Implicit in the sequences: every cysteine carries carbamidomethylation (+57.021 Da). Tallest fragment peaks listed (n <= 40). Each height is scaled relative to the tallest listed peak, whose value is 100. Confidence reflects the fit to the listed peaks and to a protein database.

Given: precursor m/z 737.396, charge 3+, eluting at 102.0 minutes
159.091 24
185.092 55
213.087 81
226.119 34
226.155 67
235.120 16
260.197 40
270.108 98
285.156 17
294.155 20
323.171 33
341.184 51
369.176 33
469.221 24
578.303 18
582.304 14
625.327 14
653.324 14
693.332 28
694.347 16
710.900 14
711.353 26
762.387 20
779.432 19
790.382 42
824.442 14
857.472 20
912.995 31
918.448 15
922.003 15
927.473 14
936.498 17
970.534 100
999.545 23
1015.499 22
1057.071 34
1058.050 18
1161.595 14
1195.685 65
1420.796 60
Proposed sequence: PDGVQGVHPQPKPGWQLEIK
Assignment confidence: 99%
Modifications: none | Elemental formula: C101H156N28O28 | Calculated monoisotopic mass: 2209.1644 Da | Bonds covered: 10 of 19 | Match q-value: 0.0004 | Species: Cupriavidus metallidurans | Stretches of unproven order: G6-V7, P9-Q10, P11-K12, P13-E18, I19-K20
Fragment annotation:
y2: 260.20
y8: 970.53
y10: 1195.69
y12: 1420.80
y12++: 710.90
y13++: 779.43
y15++: 857.47
y18++: 999.55
y19++: 1057.07
b2: 213.09
b3: 270.11
b4: 369.18
b7: 653.32
b8: 790.38
b10: 1015.50
y16-NH3++: 913.00
a2: 185.09
a4: 341.18
a7: 625.33
a8: 762.39
internal PQ: 226.12
internal PK: 226.16
internal HP: 235.12
internal GVQ: 285.16
internal GVH: 294.16
internal PQP: 323.17
internal PGWQ: 469.22
internal PGWQL: 582.30
imm W: 159.09

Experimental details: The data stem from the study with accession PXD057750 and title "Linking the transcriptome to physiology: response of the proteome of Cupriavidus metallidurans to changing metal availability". The analysed material came from Cupriavidus metallidurans CH34. Proteins were proteolysed with trypsin. How were the spectra acquired? On Orbitrap Exploris 480, using HCD.